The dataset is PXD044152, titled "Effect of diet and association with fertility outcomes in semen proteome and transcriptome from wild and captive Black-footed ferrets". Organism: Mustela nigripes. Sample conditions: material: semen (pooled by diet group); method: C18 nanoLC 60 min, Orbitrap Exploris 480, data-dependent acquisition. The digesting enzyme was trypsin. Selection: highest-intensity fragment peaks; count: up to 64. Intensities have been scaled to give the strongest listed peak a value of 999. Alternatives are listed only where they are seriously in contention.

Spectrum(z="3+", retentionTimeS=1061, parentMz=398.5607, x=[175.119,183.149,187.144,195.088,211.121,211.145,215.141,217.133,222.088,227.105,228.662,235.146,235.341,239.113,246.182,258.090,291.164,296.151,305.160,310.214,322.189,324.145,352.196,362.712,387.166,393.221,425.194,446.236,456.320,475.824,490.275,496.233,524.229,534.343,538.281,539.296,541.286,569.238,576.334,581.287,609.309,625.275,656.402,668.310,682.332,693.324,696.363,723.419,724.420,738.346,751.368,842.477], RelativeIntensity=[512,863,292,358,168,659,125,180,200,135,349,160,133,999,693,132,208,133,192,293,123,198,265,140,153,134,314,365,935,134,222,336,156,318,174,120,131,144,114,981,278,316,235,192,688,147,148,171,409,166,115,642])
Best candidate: ITHWAEPIVK
Estimated confidence: confident
Formula: C57H88N14O14 | Monoisotopic mass: 1192.6604 Da | Explained intensity: 38%
Matched peaks: y4 456.320 | y2 246.182 | y7 842.477 | y4²⁺ 228.662 | int. THWA 496.233 | int. THW 425.194 | int. PIV 310.214 | a2 187.144 | b5 609.309 | b3 352.196 | y6 656.402 | y8²⁺ 490.275 | b5²⁺ 305.160 | b4 538.281 | b6 738.346 | int. HWAE 524.229 | int. WAE 387.166 | b5-H2O²⁺ 296.151 | b2 215.141